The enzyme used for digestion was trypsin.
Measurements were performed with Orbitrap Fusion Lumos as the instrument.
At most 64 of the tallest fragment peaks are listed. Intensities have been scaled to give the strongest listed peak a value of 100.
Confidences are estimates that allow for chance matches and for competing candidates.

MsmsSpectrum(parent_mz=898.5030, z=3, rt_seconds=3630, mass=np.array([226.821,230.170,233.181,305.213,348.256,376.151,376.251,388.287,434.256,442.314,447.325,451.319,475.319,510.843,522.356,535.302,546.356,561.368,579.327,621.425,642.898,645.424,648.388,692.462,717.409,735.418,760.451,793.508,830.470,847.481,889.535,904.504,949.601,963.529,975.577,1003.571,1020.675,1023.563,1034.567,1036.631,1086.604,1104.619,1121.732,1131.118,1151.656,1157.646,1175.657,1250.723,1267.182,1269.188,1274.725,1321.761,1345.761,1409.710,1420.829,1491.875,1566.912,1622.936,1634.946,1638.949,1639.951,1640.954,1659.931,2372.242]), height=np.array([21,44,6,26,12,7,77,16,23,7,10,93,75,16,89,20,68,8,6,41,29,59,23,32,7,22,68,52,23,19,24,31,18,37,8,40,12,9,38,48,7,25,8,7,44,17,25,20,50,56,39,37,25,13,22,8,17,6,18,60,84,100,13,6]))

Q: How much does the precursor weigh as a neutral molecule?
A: Mass (neutral) 2692.487 Da, computed as (m/z − 1.00728) × 3.

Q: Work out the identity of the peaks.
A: 451.319: y1, 442.314: y2 2+, 1020.675: y3, 510.843: y3 2+, 1121.732: y4, 561.368: y4 2+, 642.898: y5 2+, 1659.931: y8, 830.470: y8 2+, 1023.563: y12 2+, 434.256: b1, 535.302: b2, 648.388: b3, 735.418: b4, 963.529: b6, 1034.567: b7, 1409.710: b10, 717.409: b4-H2O, 376.151: PYD internal, 305.213: intact tag

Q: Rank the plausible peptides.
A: (+304.21)-ETISVEAPYDYTHK(+304.21)K(+304.21)
Certainty: confident

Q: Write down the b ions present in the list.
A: b1, b2, b3, b4, b6, b7 and b10.